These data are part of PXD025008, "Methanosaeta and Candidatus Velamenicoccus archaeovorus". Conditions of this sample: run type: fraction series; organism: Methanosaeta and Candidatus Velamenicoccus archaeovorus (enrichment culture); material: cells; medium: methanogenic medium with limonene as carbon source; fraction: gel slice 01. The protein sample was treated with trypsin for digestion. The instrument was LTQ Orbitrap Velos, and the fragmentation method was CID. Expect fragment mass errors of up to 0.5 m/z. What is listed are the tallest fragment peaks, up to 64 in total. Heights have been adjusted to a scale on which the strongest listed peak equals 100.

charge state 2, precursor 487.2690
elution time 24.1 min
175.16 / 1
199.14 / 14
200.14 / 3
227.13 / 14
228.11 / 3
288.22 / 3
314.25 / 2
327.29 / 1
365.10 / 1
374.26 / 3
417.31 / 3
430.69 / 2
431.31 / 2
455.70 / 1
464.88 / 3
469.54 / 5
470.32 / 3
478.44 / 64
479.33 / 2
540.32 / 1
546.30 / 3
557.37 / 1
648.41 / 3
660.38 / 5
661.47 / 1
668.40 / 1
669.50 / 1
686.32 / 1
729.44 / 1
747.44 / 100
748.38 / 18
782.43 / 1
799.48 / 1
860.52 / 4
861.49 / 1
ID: ILSNEEIR, 99%
Calculated monoisotopic mass: 972.5240 Da
Backbone bonds with an ion: 7 of 7
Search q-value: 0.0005
Precursor neutral mass: 972.523 Da
Residues whose order the peaks leave open: none
Fragment matches: 175.16 [y1] | 199.14 [a2] | 227.13 [b2] | 288.22 [y2] | 374.26 [y6^2] | 417.31 [y3] | 478.44 [precursor-H2O^2] | 546.30 [y4] | 557.37 [b5] | 660.38 [y5] | 661.47 [y5 iso1] | 747.44 [y6] | 748.38 [y6 iso1] | 799.48 [b7] | 860.52 [y7] | 861.49 [y7 iso1]